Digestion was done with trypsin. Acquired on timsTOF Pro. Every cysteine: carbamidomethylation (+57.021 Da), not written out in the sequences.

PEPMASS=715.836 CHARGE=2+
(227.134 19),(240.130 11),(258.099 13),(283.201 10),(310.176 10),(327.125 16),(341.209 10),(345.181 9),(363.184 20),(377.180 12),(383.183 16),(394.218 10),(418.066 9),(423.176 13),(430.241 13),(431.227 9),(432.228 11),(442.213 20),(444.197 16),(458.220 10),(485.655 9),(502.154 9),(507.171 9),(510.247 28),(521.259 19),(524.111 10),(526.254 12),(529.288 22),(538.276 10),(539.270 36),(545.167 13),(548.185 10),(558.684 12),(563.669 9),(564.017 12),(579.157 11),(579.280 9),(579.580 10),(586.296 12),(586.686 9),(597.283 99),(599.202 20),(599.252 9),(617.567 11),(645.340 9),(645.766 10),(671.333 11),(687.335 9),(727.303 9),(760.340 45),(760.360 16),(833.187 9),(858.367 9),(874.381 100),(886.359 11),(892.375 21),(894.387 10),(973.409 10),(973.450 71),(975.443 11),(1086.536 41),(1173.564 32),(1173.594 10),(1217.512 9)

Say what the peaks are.
b4-H2O at 327.125; y3-H2O at 345.181; y3 at 363.184; internal-VNY at 377.180; b5 at 458.220; y4 at 510.247; b6-H2O at 539.270; y5-H2O at 579.280; y5 at 597.283; b7 at 671.333; y12++ at 687.335; y6 at 760.340; y7 at 874.381; y8 at 973.450; y9 at 1086.536; y10 at 1173.564

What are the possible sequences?
GEASLVNYSFDTK
Confidence: confident

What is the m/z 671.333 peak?
At m/z 671.333: b7, corresponding to the first 7 residues (GEASLVN), charge 1+.

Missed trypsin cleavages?
None were missed.